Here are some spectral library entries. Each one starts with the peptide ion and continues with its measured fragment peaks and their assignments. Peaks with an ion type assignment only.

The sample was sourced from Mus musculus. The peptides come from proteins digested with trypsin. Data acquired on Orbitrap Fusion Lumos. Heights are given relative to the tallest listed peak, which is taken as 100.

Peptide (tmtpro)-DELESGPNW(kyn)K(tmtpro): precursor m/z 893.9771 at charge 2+
peak 305.214 59 [whole tag]
peak 402.176 11 [int. PNW(kyn)]
peak 420.241 93 [b1]
peak 451.319 100 [y1]
peak 521.289 20 [a2]
peak 549.283 92 [b2]
peak 634.373 28 [a3]
peak 641.393 36 [y2]
peak 662.367 67 [b3]
peak 763.418 25 [a4]
peak 791.410 96 [b4]
peak 852.488 76 [y4]
peak 860.430 16 [b5-H2O]
peak 878.441 47 [b5]
peak 909.509 74 [y5]
peak 917.453 12 [b6-H2O]
peak 935.463 52 [b6]
peak 996.541 78 [y6]
peak 1107.575 13 [y7-H2O]
peak 1125.582 32 [y7]
peak 1146.557 17 [b8]
peak 1238.671 12 [y8]
peak 1308.636 18 [a9]
peak 1336.626 20 [b9]
peak 1367.709 14 [y9]
Probability: 90%

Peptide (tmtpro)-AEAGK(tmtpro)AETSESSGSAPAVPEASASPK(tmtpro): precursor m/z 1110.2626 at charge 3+
peak 169.097 12 [int. AP]
peak 268.166 10 [int. PAV]
peak 298.140 15 [int. PEA]
peak 305.214 11 [whole tag]
peak 376.251 9 [b1]
peak 451.319 20 [y1]
peak 505.293 12 [b2]
peak 545.804 8 [y8++]
peak 548.373 100 [y2]
peak 635.405 38 [y3]
peak 706.439 10 [y4]
peak 793.476 8 [y5]
peak 864.508 17 [y6]
peak 878.958 7 [b12++]
peak 1090.607 61 [y8]
peak 1357.754 12 [y11]
peak 1813.922 10 [b13]
peak 1882.964 16 [b14-H2O]
peak 1900.982 20 [b14]
peak 1954.001 15 [b15-H2O]
peak 1972.011 19 [b15]
peak 2140.102 14 [b17]
Probability: 99%

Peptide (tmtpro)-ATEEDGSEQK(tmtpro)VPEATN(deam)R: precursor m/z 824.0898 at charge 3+
peak 175.118 63 [y1]
peak 272.135 11 [y2-H2O]
peak 273.118 8 [y2-NH3]
peak 290.145 41 [y2]
peak 305.214 81 [whole tag]
peak 348.256 11 [a1]
peak 376.251 27 [b1]
peak 391.193 10 [y3]
peak 462.230 34 [y4]
peak 477.298 8 [b2]
peak 606.342 13 [b3]
peak 671.299 8 [y6-NH3]
peak 674.380 7 [y9++]
peak 688.326 100 [y6]
peak 735.380 7 [b4]
peak 787.393 21 [y7]
peak 850.410 25 [b5]
peak 932.957 5 [y14++]
peak 1123.503 13 [b8]
peak 1251.566 8 [b9]
peak 1347.753 5 [y9]
peak 1620.849 29 [y12]
peak 1683.866 20 [b10]
peak 1782.932 20 [b11]
Probability: 99%